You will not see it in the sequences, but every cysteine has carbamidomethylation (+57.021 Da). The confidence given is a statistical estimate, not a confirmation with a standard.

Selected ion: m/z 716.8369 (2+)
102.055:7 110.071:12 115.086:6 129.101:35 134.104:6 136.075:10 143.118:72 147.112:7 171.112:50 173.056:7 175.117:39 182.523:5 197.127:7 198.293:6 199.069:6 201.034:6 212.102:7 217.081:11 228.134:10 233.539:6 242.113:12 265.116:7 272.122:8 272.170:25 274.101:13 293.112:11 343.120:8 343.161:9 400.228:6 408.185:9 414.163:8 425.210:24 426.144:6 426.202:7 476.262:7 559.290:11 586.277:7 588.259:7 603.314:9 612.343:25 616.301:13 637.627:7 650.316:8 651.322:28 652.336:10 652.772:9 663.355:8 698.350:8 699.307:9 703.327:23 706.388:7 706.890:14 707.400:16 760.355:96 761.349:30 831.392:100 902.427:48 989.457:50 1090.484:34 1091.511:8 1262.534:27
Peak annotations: 175.117 y1, 272.170 y2, 400.228 y3, 616.301 y5, 703.327 y6, 760.355 y7, 831.392 y8, 902.427 y9, 989.457 y10, 171.112 b2, 228.134 b3, 343.161 b4, 143.118 a2, 173.056 int(GD), 199.069 int(DT-18), 217.081 int(DT), 272.122 int(VGD), 274.101 int(GDT), 102.055 imm(E)
Peptide matches:
  AVGDTSAAGSSEQPR: firm
Modifications: none
Molecular formula: C56H93N19O25
Calculated monoisotopic mass: 1431.6590 Da
Intensity explained: 55%
Precursor neutral mass: 1431.659 Da

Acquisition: Sampled organism(s): Homo sapiens. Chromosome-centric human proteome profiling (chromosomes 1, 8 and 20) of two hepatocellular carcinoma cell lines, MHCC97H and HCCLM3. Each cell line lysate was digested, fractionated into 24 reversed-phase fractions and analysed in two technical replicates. Cells lysed in 8 M urea with iodoacetamide, sequential Lys-C/trypsin in-solution digestion, C18 Sep-Pak cleanup, 24 reversed-phase peptide fractions, LC-MS/MS on Q Exactive, Mascot search against Swiss-Prot. Sample details: run type: fraction series; strain: HCCLM3; material: cells; health: hepatocellular carcinoma; method: Q Exactive, data-dependent LC-MS/MS. Fragmented by HCD.